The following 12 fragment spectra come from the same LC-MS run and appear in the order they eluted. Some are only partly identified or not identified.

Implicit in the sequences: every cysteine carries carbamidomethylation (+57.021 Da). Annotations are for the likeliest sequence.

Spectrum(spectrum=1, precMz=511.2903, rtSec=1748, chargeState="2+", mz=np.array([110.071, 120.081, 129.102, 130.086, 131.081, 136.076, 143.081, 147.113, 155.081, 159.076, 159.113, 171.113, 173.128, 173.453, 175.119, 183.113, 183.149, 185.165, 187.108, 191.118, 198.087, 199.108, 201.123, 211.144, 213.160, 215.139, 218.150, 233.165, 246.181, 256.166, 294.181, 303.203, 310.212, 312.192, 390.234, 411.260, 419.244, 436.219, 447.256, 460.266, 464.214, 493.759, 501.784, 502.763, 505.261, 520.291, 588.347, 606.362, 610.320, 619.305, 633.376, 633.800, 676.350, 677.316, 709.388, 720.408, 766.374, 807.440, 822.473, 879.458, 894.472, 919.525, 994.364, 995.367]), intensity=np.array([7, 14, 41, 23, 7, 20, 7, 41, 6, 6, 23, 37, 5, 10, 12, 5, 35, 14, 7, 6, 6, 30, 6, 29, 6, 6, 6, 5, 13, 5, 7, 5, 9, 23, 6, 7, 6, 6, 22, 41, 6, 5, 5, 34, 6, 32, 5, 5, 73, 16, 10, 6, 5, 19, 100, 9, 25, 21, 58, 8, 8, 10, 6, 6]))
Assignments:
- 147.11: y1
- 246.18: y2
- 303.20: y3
- 390.23: y4
- 447.26: y5
- 610.32: y6
- 709.39: y7
- 822.47: y8
- 919.53: y9
- 460.27: y9++
- 199.11: b2
- 312.19: b3
- 411.26: b4
- 129.10: y1-H2O
- 130.09: y1-NH3
- 294.18: b3-H2O
- 171.11: a2
- 501.78: prec-H2O++
- 183.15: internal PI-CO
- 185.17: internal IV-CO
- 211.14: internal PI
- 213.16: internal IV
- 310.21: internal PIV
- 136.08: immonium Y
Sequence: TPIVYGSGVK picked at isotope +1
Assignment confidence: 99%
Lower-ranked matches: none close
Theoretical neutral mass: 1019.5651 Da; Intensity explained: 63%; Precursor neutral mass: 1020.566 Da (M+1 peak)

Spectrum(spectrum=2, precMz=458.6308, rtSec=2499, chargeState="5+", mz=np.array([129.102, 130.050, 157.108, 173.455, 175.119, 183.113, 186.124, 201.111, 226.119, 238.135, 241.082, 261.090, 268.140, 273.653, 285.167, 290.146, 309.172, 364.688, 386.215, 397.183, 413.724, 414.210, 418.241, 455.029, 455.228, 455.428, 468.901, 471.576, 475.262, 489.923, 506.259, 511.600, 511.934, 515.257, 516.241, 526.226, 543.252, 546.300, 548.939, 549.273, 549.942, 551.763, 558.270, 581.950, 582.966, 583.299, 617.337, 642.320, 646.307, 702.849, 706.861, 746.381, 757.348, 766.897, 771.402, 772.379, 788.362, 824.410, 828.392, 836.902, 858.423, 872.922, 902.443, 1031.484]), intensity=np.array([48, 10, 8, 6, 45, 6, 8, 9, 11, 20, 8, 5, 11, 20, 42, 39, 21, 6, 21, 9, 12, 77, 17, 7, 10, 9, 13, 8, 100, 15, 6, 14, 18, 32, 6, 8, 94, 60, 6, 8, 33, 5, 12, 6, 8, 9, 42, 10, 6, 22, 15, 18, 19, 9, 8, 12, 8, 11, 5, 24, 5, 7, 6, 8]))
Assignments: no ion series assigned
Sequence: none found
Precursor neutral mass: 2288.118 Da

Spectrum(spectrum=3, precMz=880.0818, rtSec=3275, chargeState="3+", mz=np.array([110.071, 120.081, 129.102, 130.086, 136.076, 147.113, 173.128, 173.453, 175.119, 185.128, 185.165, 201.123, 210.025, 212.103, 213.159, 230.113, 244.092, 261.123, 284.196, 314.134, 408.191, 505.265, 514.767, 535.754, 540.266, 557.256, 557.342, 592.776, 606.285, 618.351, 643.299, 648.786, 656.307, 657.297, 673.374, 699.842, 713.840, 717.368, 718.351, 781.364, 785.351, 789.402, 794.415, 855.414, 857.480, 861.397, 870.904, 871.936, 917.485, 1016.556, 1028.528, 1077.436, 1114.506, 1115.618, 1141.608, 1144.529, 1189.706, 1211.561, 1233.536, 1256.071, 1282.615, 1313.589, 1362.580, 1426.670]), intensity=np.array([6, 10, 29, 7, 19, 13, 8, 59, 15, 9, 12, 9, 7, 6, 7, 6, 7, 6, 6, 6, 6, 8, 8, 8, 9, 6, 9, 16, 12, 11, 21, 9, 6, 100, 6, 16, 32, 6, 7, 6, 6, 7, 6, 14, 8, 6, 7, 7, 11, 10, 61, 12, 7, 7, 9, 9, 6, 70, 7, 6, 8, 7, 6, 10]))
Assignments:
- 147.11: y1
- 408.19: y3
- 656.31: y5
- 785.35: y6
- 1114.51: y9
- 1211.56: y10
- 606.29: y10++
- 718.35: b6
- 855.41: b7
- 535.75: b9++
- 592.78: b10++
- 1313.59: b11
- 657.30: b11++
- 1426.67: b12
- 713.84: b12++
- 129.10: y1-H2O
- 130.09: y1-NH3
- 648.79: b11-NH3++
- 861.40: b15-H2O++
- 244.09: internal NE
- 314.13: internal PTD
- 110.07: immonium H
- 120.08: immonium F
Sequence: AEFDRVHSQNEIPTDIETFTCK picked at isotope +1
Assignment confidence: 99%
Lower-ranked matches: none close
Theoretical neutral mass: 2636.2177 Da; Intensity explained: 46%; Precursor neutral mass: 2637.224 Da (M+1 peak)

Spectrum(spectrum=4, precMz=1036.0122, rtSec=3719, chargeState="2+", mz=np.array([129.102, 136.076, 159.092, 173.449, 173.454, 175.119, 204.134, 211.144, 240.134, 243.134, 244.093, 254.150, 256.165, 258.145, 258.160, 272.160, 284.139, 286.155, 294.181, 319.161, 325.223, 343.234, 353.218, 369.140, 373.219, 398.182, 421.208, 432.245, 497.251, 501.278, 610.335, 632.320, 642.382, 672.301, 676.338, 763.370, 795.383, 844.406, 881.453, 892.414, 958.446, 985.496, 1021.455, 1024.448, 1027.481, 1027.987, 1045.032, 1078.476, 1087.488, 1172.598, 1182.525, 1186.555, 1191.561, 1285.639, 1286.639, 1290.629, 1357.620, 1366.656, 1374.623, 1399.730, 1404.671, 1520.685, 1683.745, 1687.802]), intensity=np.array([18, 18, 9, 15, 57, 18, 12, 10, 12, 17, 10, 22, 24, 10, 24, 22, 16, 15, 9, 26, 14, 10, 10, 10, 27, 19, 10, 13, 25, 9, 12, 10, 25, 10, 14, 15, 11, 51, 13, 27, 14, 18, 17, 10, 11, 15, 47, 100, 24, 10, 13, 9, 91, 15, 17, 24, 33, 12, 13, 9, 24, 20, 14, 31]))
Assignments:
- 204.13: y2
- 319.16: y3
- 432.25: y4
- 642.38: y6
- 985.50: y9
- 1285.64: y12
- 286.16: b2
- 672.30: b5
- 129.10: y1-H2O
- 258.16: a2
- 159.09: immonium W
- 1286.64: y12 isotope
Sequence: WVEQEINSVNDNPLIDGK picked at isotope +1
Assignment confidence: 90%
Lower-ranked matches: none close
Theoretical neutral mass: 2069.0065 Da; Intensity explained: 16%; Precursor neutral mass: 2070.010 Da (M+1 peak)

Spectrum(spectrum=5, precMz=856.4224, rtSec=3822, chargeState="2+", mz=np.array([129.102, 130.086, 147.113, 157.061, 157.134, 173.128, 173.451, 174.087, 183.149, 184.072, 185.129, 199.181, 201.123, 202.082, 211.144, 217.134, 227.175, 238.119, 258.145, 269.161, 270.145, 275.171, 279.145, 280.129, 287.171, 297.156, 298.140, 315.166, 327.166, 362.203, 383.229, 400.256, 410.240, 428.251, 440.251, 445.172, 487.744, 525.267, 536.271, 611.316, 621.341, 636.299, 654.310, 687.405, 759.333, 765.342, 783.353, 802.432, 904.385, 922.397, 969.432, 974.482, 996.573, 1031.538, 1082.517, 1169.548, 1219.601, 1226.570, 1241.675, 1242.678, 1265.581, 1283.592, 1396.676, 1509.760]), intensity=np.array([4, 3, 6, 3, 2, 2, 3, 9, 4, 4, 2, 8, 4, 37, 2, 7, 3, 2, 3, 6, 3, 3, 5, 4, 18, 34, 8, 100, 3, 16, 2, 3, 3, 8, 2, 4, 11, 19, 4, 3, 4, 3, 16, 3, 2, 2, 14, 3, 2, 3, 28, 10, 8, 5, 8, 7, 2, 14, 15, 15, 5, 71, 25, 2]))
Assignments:
- 147.11: y1
- 275.17: y2
- 362.20: y3
- 525.27: y4
- 654.31: y5
- 783.35: y6
- 969.43: y7
- 1082.52: y8
- 1169.55: y9
- 1226.57: y10
- 1283.59: y11
- 1396.68: y12
- 1509.76: y13
- 202.08: b2
- 315.17: b3
- 428.25: b4
- 129.10: y1-H2O
- 130.09: y1-NH3
- 258.15: y2-NH3
- 636.30: y5-H2O
- 765.34: y6-H2O
- 1265.58: y11-H2O
- 184.07: b2-H2O
- 297.16: b3-H2O
- 298.14: b3-NH3
- 410.24: b4-H2O
- 611.32: b7-H2O
- 174.09: a2
- 287.17: a3
- 400.26: a4
- 173.13: internal SL-CO
- 199.18: internal LI-CO
- 201.12: internal SL
- 227.18: internal LI
- 445.17: internal WEE
Sequence: NSLIGGSIWEEYSQK picked at isotope +1
Assignment confidence: 99%
Lower-ranked matches: none close
Theoretical neutral mass: 1709.8261 Da; Intensity explained: 78%; Precursor neutral mass: 1710.830 Da (M+1 peak)

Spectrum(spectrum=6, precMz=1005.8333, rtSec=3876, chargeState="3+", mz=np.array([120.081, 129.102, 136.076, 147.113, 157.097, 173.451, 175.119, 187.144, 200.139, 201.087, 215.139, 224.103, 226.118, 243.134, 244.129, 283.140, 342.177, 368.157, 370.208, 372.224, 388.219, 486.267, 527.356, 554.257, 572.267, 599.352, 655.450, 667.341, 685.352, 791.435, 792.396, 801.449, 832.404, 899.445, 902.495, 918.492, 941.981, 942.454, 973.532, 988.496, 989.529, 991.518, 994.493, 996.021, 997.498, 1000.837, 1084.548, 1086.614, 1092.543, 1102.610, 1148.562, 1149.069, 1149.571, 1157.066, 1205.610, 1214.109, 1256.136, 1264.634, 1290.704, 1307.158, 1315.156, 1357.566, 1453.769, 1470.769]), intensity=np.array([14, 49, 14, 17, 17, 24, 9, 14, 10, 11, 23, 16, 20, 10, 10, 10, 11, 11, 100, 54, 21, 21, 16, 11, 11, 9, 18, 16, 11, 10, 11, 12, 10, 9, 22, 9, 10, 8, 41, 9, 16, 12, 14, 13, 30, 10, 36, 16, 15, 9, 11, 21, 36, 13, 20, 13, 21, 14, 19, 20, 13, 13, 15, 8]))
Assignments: no ion series assigned
Sequence: unassigned
Precursor neutral mass: 3014.478 Da

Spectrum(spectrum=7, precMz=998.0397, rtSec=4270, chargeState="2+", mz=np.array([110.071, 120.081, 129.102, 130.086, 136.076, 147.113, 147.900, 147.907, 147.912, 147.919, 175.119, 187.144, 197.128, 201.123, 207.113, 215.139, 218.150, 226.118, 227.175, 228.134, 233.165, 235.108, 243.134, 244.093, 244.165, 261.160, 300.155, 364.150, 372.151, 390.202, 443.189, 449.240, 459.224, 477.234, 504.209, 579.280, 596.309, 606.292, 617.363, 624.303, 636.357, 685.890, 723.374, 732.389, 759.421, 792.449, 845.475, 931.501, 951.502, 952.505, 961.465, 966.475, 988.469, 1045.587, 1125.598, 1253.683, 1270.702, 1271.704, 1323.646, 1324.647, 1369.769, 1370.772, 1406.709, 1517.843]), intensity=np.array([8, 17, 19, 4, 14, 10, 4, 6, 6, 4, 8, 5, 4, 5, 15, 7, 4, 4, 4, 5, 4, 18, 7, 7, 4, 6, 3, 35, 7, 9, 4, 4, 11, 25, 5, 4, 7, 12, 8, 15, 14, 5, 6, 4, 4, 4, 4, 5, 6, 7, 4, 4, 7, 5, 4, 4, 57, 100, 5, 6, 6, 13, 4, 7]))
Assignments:
- 147.11: y1
- 617.36: y5
- 732.39: y6
- 845.48: y7
- 1045.59: y9
- 1270.70: y11
- 1369.77: y12
- 235.11: b2
- 364.15: b3
- 477.23: b4
- 624.30: b5
- 723.37: b6
- 129.10: y1-H2O
- 130.09: y1-NH3
- 1253.68: y11-NH3
- 459.22: b4-H2O
- 606.29: b5-H2O
- 207.11: a2
- 449.24: a4
- 596.31: a5
- 197.13: internal VP
- 201.12: internal SL
- 215.14: internal EL-CO
- 226.12: internal PQ
- 227.18: internal LL
- 233.17: internal LF-CO
- 243.13: internal EL
- 244.09: internal NE
- 261.16: internal LF
- 390.20: internal FEL
- 120.08: immonium F
- 1271.70: y11 isotope
- 1370.77: y12 isotope
Sequence: SFELFVPQSLLDNEVKK picked at isotope +2
Assignment confidence: 95%
Lower-ranked matches: SFELFVPQ(+0.98)SLLDNEVKK picked at isotope +1, 5%
Theoretical neutral mass: 1992.0568 Da; Intensity explained: 72%; Precursor neutral mass: 1994.065 Da (M+2 peak)

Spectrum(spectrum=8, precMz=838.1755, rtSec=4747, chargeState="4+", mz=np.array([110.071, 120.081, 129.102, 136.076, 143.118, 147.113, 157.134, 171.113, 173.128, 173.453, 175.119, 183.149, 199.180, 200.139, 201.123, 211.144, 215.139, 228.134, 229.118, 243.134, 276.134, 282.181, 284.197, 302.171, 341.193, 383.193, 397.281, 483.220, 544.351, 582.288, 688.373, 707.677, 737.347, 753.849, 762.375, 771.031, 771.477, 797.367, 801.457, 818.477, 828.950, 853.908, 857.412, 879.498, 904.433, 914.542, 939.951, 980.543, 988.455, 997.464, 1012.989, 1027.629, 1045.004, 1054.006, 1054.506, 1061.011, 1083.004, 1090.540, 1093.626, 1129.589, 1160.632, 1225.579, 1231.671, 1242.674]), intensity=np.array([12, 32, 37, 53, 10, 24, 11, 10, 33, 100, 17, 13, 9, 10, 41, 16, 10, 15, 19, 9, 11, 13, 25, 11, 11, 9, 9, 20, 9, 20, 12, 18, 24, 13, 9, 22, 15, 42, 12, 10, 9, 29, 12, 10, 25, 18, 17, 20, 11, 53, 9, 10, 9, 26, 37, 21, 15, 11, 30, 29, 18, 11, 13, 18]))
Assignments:
- 147.11: y1
- 341.19: y3
- 1090.54: y10
- 753.85: y14++
- 797.37: y15++
- 853.91: y16++
- 904.43: y17++
- 939.95: y18++
- 997.46: y19++
- 1054.01: y20++
- 1225.58: y23++
- 171.11: b2
- 284.20: b3
- 397.28: b4
- 544.35: b5
- 771.48: b7
- 1129.59: b10
- 1242.67: b11
- 129.10: y1-H2O
- 988.46: y19-H2O++
- 1045.00: y20-H2O++
- 143.12: a2
- 302.17: internal TLS
- 110.07: immonium H
- 120.08: immonium F
- 1054.51: y20++ isotope
Sequence: LGLLFQVQDDIIDATLSSEEAGKPTHNDGHK picked at isotope +1
Assignment confidence: 99%
Lower-ranked matches: none close
Theoretical neutral mass: 3347.6634 Da; Intensity explained: 43%; Precursor neutral mass: 3348.673 Da (M+1 peak)

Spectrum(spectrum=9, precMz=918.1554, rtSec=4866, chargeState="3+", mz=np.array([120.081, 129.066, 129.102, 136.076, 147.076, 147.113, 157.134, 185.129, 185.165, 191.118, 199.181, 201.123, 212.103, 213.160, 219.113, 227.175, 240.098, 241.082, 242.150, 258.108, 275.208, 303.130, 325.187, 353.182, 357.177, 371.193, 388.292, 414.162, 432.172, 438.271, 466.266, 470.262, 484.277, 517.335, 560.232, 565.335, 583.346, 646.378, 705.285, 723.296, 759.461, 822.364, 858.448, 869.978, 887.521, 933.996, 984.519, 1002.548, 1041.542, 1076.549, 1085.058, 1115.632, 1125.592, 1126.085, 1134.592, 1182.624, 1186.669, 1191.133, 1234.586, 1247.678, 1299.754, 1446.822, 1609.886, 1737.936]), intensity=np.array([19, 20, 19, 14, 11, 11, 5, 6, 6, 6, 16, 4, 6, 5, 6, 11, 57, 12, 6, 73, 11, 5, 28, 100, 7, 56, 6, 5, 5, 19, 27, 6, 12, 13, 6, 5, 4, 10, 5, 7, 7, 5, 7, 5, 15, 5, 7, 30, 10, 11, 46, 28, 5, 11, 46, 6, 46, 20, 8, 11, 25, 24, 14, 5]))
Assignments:
- 147.11: y1
- 275.21: y2
- 388.29: y3
- 517.34: y4
- 646.38: y5
- 759.46: y6
- 887.52: y7
- 1002.55: y8
- 1115.63: y9
- 1186.67: y10
- 1299.75: y11
- 1446.82: y12
- 1609.89: y13
- 1737.94: y14
- 934.00: y15++
- 984.52: y16++
- 1041.54: y17++
- 1085.06: y18++
- 1134.59: y19++
- 1191.13: y20++
- 1247.68: y21++
- 258.11: b2
- 371.19: b3
- 484.28: b4
- 583.35: b5
- 129.10: y1-H2O
- 1076.55: y18-NH3++
- 1125.59: y19-H2O++
- 1126.09: y19-NH3++
- 1182.62: y20-NH3++
- 240.10: b2-H2O
- 241.08: b2-NH3
- 353.18: b3-H2O
- 466.27: b4-H2O
- 565.34: b5-H2O
- 157.13: internal LA-CO
- 185.13: internal LA
- 185.17: internal IV-CO
- 199.18: internal LI-CO
- 213.16: internal IV
- 227.18: internal LI
- 242.15: internal QL
- 303.13: internal SNT
- 357.18: internal LDQ
- 432.17: internal SNTE
- 470.26: internal LDQL
- 120.08: immonium F
- 136.08: immonium Y
Sequence: EQLIVSNTEQYFLALDQLEELKK picked at isotope +1
Assignment confidence: 99%
Lower-ranked matches: none close
Theoretical neutral mass: 2750.4378 Da; Intensity explained: 86%; Precursor neutral mass: 2751.444 Da (M+1 peak)

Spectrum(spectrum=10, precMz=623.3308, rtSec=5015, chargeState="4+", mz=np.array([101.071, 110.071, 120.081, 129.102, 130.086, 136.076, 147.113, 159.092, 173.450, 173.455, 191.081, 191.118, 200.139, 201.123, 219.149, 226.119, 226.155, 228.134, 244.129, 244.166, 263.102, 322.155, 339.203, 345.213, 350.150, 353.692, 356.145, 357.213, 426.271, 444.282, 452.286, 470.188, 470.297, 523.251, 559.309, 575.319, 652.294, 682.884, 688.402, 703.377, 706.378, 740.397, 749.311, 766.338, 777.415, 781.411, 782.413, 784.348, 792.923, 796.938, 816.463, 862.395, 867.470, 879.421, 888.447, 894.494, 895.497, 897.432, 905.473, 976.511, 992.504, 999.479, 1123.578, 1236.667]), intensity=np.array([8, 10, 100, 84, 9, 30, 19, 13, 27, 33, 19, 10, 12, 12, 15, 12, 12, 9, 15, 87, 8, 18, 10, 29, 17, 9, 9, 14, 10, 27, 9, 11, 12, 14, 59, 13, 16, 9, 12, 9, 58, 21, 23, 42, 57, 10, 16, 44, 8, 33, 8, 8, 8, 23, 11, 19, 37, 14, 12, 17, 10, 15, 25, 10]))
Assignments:
- 147.11: y1
- 244.17: y2
- 345.21: y3
- 444.28: y4
- 559.31: y5
- 706.38: y6
- 353.69: y6++
- 777.42: y7
- 905.47: y8
- 976.51: y9
- 1123.58: y10
- 1236.67: y11
- 682.88: y12++
- 740.40: y13++
- 796.94: y14++
- 784.35: b7
- 897.43: b8
- 792.92: b14++
- 129.10: y1-H2O
- 130.09: y1-NH3
- 226.16: y2-H2O
- 426.27: y4-H2O
- 888.45: y8-NH3
- 523.25: b5-H2O
- 652.29: b6-H2O
- 766.34: b7-H2O
- 879.42: b8-H2O
- 992.50: b9-H2O
- 200.14: internal NI-CO
- 201.12: internal VT
- 228.13: internal NI
- 244.13: internal DK
- 263.10: internal FD
- 356.15: internal PEE
- 357.21: internal IDK
- 470.19: internal PEEN
- 470.30: internal IIDK
- 101.07: immonium Q
- 120.08: immonium F
Sequence: EGKPEENIIDKLFAQAFDVTPK picked at isotope +1
Assignment confidence: 99%
Lower-ranked matches: none close
Theoretical neutral mass: 2488.2850 Da; Intensity explained: 71%; Precursor neutral mass: 2489.294 Da (M+1 peak)

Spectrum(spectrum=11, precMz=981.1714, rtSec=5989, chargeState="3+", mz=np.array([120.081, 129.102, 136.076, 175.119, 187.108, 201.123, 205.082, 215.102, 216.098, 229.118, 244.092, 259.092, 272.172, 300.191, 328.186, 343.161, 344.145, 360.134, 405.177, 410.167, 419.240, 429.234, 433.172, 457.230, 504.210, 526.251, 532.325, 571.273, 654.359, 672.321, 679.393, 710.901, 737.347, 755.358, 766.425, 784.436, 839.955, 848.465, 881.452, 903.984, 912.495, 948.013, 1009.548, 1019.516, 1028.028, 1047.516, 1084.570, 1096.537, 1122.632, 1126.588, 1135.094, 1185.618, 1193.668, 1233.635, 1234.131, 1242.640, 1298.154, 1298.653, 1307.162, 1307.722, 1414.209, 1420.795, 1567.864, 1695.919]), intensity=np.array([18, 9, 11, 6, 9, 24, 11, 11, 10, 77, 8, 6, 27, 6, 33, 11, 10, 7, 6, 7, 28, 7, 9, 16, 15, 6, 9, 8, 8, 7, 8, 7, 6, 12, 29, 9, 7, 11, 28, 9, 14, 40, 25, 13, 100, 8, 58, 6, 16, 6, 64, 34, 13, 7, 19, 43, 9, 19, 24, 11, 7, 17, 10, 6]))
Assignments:
- 175.12: y1
- 272.17: y2
- 419.24: y3
- 532.33: y4
- 679.39: y5
- 766.43: y6
- 881.45: y7
- 1009.55: y8
- 1122.63: y9
- 1193.67: y10
- 1307.72: y11
- 654.36: y11++
- 1420.80: y12
- 710.90: y12++
- 1567.86: y13
- 784.44: y13++
- 1695.92: y14
- 848.47: y14++
- 912.50: y15++
- 948.01: y16++
- 1028.03: y17++
- 1084.57: y18++
- 1135.09: y19++
- 1185.62: y20++
- 1242.64: y21++
- 1307.16: y22++
- 1414.21: y24++
- 229.12: b2
- 328.19: b3
- 457.23: b4
- 571.27: b5
- 672.32: b6
- 839.96: y14-NH3++
- 903.98: y15-NH3++
- 1019.52: y17-NH3++
- 1126.59: y19-NH3++
- 1233.64: y21-H2O++
- 1234.13: y21-NH3++
- 1298.15: y22-H2O++
- 1298.65: y22-NH3++
- 755.36: b7-H2O
- 201.12: a2
- 300.19: a3
- 429.23: a4
- 187.11: internal DV-CO
- 215.10: internal DV
- 216.10: internal NT
- 244.09: internal EN
- 343.16: internal VEN
- 344.15: internal DVE
- 360.13: internal CAQ
- 120.08: immonium F
Sequence: IDVENTTLCAQQFLNALKDSFIFPR picked at isotope +1
Assignment confidence: 99%
Lower-ranked matches: none close
Theoretical neutral mass: 2939.4851 Da; Intensity explained: 91%; Precursor neutral mass: 2940.492 Da (M+1 peak)

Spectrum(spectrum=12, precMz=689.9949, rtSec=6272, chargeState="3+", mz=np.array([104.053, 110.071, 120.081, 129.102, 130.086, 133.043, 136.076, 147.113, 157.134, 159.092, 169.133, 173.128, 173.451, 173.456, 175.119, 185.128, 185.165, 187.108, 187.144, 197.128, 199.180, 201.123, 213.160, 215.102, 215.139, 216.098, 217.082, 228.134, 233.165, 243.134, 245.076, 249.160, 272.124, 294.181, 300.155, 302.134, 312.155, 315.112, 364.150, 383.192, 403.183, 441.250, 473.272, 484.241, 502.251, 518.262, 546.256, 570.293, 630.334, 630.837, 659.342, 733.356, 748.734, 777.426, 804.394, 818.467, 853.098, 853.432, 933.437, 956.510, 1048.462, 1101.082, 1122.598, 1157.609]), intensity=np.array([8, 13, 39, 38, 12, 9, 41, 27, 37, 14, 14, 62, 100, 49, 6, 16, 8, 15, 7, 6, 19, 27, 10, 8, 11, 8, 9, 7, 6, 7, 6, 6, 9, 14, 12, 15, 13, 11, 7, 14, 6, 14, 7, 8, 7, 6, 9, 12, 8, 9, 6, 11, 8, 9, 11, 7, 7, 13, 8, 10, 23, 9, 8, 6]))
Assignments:
- 147.11: y1
- 294.18: y2
- 441.25: y3
- 570.29: y4
- 733.36: y5
- 804.39: y6
- 933.44: y7
- 1048.46: y8
- 201.12: b2
- 403.18: b4
- 502.25: b5
- 129.10: y1-H2O
- 130.09: y1-NH3
- 484.24: b5-H2O
- 173.13: a2
- 302.13: internal SDV
- 364.15: internal EAY
- 104.05: immonium M
- 120.08: immonium F
- 136.08: immonium Y
Sequence: SISDVLSMSVDEAYEFFK picked at isotope +1
Assignment confidence: 99%
Lower-ranked matches: none close
Theoretical neutral mass: 2065.9554 Da; Intensity explained: 41%; Precursor neutral mass: 2066.963 Da (M+1 peak)

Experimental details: Species listed for the study: Sulfurospirillum multivorans and Sulfurospirillum cavolei NBRC 109482. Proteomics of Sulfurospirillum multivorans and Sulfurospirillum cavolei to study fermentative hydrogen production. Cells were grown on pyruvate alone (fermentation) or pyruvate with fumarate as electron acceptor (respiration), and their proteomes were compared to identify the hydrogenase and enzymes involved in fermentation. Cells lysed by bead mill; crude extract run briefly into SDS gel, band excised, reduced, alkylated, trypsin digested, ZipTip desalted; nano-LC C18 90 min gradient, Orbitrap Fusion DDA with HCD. Experimental condition: material: cells; extract: crude extract, short SDS gel cleanup. Proteins were cut into peptides with trypsin. Fragment spectra were generated by HCD and measured on Orbitrap Fusion.